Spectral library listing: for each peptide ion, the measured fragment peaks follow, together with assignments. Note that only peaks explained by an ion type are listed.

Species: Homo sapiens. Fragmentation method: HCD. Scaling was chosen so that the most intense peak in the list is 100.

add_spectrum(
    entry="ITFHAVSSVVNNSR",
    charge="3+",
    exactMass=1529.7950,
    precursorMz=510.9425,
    productMz=np.array([490.239, 589.308, 825.429, 924.500, 570.306, 376.195, 843.439, 669.376, 473.214, 862.442, 688.376, 756.406, 572.281, 499.269, 386.184, 775.410, 738.396, 942.511, 175.120, 295.159, 262.153, 457.224]),
    intensity=np.array([100, 98, 27, 22, 22, 20, 19, 19, 12, 11, 11, 9, 9, 8, 8, 7, 7, 6, 6, 6, 6, 6]),
    assignment=["y4", "y5", "b8-H2O", "b9-H2O", "b5", "y3", "b8", "b6", "y4-NH3", "y8", "y6", "b7", "y5-NH3", "b4", "TFH internal", "y7", "b7-H2O", "b9", "y1", "y5++", "y2", "TFHA internal"]
)
Estimated probability: 99%